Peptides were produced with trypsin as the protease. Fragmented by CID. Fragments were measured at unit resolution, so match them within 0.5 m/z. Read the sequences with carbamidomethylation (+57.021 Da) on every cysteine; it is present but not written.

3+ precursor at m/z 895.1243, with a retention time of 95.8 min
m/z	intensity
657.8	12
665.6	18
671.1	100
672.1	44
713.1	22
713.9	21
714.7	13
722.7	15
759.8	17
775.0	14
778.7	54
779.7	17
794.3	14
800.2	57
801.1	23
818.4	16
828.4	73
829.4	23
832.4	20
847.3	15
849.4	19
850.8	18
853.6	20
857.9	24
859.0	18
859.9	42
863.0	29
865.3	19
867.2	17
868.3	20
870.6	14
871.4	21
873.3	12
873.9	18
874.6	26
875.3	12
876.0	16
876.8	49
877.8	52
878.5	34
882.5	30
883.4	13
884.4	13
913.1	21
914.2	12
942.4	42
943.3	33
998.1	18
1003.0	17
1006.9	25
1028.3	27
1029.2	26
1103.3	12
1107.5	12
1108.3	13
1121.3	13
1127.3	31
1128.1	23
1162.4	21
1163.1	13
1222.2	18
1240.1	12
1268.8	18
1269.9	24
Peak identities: y6 at 671.1, y7 +E at 800.2, y8 +I at 913.1, y9 +D at 1028.3, y10 +V at 1127.3, b12²⁺ at 665.6, b14²⁺ +LI at 778.7, b15²⁺ +V at 828.4, b17²⁺ +DI at 942.4, b18²⁺ +E at 1006.9, b21²⁺ +PDV at 1162.4, b16-H2O²⁺ at 876.8, y6 isotope at 672.1, y7 isotope at 801.1, y8 isotope at 914.2, y10 isotope at 1128.1
Putative peptide: AM[+15.9949]SAYGYEIVQTLIVDIEPDVNVK
Match probability: 60%
Neutral mass: 2682.351 Da